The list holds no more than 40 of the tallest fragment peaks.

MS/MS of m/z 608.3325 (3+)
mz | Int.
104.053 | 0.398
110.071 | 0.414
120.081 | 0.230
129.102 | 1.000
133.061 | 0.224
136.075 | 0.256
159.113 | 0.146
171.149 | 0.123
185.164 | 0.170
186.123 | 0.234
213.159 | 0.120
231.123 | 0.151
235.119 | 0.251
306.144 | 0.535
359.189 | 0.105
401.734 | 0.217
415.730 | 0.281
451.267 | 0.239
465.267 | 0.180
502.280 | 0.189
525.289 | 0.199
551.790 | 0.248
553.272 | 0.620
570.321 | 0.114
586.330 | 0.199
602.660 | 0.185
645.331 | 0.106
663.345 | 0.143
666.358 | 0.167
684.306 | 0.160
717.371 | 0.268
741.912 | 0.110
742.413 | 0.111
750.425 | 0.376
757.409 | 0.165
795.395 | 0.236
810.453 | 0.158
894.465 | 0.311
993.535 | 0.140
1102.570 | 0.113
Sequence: MGKNTGKIVVELPHSVN
Probability correct: 90%
Formula: C79H135N23O24S; Precursor error: -0.8 ppm; Bonds covered: 7 of 16; Precursor neutral mass: 1821.976 Da; Stretches of unproven order: M1-K7, P13-V16
Assignments: 104.053 imm. M; 110.071 imm. H; 133.061 y(1); 359.189 b(7)^2+; 415.730 b(8)^2+; 465.267 b(9)^2+; 553.272 y(5); 570.321 b(11)-H2O^2+; 602.660 precursor-NH3^3+; 666.358 y(6); 717.371 b(7); 795.395 y(7); 894.465 y(8); 993.535 y(9)

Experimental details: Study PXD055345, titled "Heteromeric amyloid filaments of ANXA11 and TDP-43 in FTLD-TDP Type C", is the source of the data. The sample is from Homo sapiens. The sample: material: prefrontal cortex, sarkosyl-insoluble filament extract; clinical group: FTLD-TDP type C; extract: sarkosyl-insoluble, chymotrypsin digest; fraction: 4. Peptides were produced with chymotrypsin as the protease. Spectra were acquired by HCD fragmentation; the instrument was Q Exactive Plus.